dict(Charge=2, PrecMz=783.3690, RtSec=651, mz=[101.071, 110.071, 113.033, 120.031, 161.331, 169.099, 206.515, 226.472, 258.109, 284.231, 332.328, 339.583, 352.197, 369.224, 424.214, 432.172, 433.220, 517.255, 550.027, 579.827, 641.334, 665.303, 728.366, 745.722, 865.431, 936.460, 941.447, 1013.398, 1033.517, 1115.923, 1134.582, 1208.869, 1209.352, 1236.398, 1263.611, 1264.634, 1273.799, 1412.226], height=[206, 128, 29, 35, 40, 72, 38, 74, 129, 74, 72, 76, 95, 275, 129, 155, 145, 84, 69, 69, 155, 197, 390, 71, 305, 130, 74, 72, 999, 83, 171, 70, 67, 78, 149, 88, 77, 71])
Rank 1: SSQETPAHSSGQPPR (prob. 99%)
Modifications: none; Mass error: +0.3 ppm; Bond coverage: 8 of 14; Neutral mass: 1564.723 Da
Assignments:
| m/z | ion |
|---|---|
| 101.071 | immonium Q |
| 110.071 | immonium H |
| 169.099 | int PA |
| 258.109 | int QE |
| 352.197 | y(3)-NH3 |
| 369.224 | y(3) |
| 424.214 | y(8)-H2O++ |
| 432.172 | b(4) |
| 433.220 | y(8)++ |
| 517.255 | y(10)++ |
| 641.334 | y(6) |
| 728.366 | y(7) |
| 865.431 | y(8) |
| 936.460 | y(9) |
| 1033.517 | y(10) |
| 1134.582 | y(11) |
| 1263.611 | y(12) |

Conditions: Sample conditions: run type: standard. Precursor fragmentation: HCD. Origin: chemical peptide synthesis.